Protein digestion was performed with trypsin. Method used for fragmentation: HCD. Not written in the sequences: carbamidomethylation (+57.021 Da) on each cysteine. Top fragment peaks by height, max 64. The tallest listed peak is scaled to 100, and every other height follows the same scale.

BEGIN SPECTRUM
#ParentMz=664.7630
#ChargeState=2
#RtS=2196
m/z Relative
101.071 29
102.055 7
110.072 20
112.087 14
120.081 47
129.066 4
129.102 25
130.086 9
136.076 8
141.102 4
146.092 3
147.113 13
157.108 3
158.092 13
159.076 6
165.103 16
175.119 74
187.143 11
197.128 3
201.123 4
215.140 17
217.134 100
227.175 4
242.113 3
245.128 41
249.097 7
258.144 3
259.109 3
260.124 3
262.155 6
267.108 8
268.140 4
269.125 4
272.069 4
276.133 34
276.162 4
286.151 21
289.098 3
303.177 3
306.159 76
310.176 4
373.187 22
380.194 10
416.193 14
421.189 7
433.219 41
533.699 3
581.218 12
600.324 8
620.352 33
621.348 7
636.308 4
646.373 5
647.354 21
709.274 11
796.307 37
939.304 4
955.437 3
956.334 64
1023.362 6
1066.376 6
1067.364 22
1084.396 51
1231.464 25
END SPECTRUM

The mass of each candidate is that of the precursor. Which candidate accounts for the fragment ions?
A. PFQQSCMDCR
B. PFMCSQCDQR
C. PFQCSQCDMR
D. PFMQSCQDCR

Candidate C.

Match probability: 99%
Fragment matches: 101.071 immonium Q; 112.087 immonium R-NH3; 120.081 immonium F; 157.108 y1-H2O; 158.092 y1-NH3; 175.119 y1; 217.134 a2; 245.128 b2; 276.133 internal FQ; 289.098 internal QC; 306.159 y2; 373.187 b3; 421.189 y3; 533.699 y8-H2O++; 581.218 y4; 709.274 y5; 796.307 y6; 939.304 y7-NH3; 956.334 y7; 1023.362 b8; 1066.376 y8-H2O; 1067.364 y8-NH3; 1084.396 y8; 1231.464 y9